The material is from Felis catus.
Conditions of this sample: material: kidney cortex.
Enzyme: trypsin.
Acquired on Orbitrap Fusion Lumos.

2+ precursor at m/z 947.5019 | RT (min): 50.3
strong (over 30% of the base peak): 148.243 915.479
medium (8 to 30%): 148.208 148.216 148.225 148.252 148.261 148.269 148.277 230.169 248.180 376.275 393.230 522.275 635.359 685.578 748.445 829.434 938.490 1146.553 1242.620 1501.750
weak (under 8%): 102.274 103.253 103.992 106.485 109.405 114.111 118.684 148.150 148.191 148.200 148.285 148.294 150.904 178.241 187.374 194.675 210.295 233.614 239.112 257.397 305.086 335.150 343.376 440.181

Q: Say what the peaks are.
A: 230.169 tag ion; 376.275 y(1); 748.445 b(4); 522.275 b(2); 938.490 prec-H2O^2; 1501.750 y(12); 1242.620 y(10)-NH3; 635.359 b(3); 829.434 y(6); 1146.553 y(9); 393.230 b(1)

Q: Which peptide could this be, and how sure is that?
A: {"[+229.1629]-YELISETGGSHDK[+229.1629]": "99%"}

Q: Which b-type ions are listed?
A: b1, b2, b3 and b4.